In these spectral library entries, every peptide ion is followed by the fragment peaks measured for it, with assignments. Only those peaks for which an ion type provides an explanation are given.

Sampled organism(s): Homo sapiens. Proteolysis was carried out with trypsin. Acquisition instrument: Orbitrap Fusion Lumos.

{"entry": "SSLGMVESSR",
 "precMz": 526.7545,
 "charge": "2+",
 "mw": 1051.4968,
 "m_z": [102.055,104.052,147.076,171.112,173.128,175.071,175.118,201.123,240.132,258.144,270.144,327.165,332.156,345.176,349.182,478.225,483.234,577.295,708.335,765.355,878.439],
 "h": [3,4,10,6,5,10,11,3,3,3,14,3,2,7,10,28,3,39,23,100,20],
 "ann": ["imm E","imm M","a(2)","internal LG","internal SL-CO","b(2)","y(1)","internal SL","internal SLG-H2O","internal SLG","b(3)-H2O","b(4)-H2O","y(3)-NH3","b(4)","y(3)","y(4)","y(9)²⁺","y(5)","y(6)","y(7)","y(8)"]}
Conf.: 99%

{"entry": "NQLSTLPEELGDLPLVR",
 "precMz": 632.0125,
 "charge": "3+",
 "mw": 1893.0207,
 "m_z": [173.128,175.118,183.150,197.128,199.108,201.123,211.143,215.139,226.082,227.103,243.109,356.145,356.193,484.327,526.266,597.411,619.347,639.347,641.282,657.359,712.438,769.460,882.547,1011.587,1237.693],
 "h": [11,17,6,10,10,6,7,7,7,22,28,33,21,51,7,54,11,17,10,17,30,100,24,17,7],
 "ann": ["internal LS-CO","y(1)","internal LP-CO","internal TL-H2O","internal PE-CO","internal LS","internal LP","internal TL","b(2)-NH3","internal PE","b(2)","internal PEE","b(3)","y(4)","b(5)-H2O","y(5)","y(11)²⁺","b(6)-H2O","internal PEELGD","b(6)","y(6)","y(7)","y(8)","y(9)","y(11)"]}
Conf.: 99%